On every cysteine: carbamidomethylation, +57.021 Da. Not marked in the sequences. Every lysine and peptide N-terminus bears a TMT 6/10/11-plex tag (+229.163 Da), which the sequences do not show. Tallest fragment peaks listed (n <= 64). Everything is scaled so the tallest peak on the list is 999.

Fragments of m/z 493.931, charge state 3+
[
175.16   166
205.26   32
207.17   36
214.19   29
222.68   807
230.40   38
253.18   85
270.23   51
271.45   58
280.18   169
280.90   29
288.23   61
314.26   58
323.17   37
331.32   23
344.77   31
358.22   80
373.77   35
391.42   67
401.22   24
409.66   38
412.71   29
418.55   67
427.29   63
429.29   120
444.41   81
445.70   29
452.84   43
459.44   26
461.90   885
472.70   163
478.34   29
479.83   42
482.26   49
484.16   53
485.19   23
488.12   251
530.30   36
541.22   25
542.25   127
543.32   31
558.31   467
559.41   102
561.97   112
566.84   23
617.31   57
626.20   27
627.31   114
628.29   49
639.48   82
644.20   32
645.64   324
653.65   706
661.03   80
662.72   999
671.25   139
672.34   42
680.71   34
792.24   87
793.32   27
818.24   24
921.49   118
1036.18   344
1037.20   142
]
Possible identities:
1. QAESFEDLRR - 99%
Mods: only the fixed ones | Formula: C60[13C]4H103N18[15N]O21 | Explained intensity: 53% | Taxon: Homo sapiens | Measured neutral mass: 1478.771 Da
Explained peaks: y1 = 175.16; y2 = 331.32; y3 = 444.41; y3++ = 222.68; y4 = 559.41; y5++ = 344.77; y7++ = 461.90; y9++ = 561.97; b1 = 358.22; b2 = 429.29; b3 = 558.31; b6 = 921.49; b9++ = 653.65; y2-NH3 = 314.26; y3-NH3 = 427.29; y4-NH3 = 542.25; b4-H2O = 627.31; a2 = 401.22; a3 = 530.30; parent-H2O+++ = 488.12; y4-NH3 13C = 543.32

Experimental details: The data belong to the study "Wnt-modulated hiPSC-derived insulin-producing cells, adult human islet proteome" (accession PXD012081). Sample source (organism): Homo sapiens. Experimental condition: run type: fraction series; material: hiPSC-derived pancreatic endocrine cells and adult pancreatic islets (mixed in TMT pool); extract: basic pH reversed-phase peptide fraction. The protease here was trypsin. Measured on Orbitrap Fusion (CID). Fragment masses are of low resolution, good to about 0.5 m/z.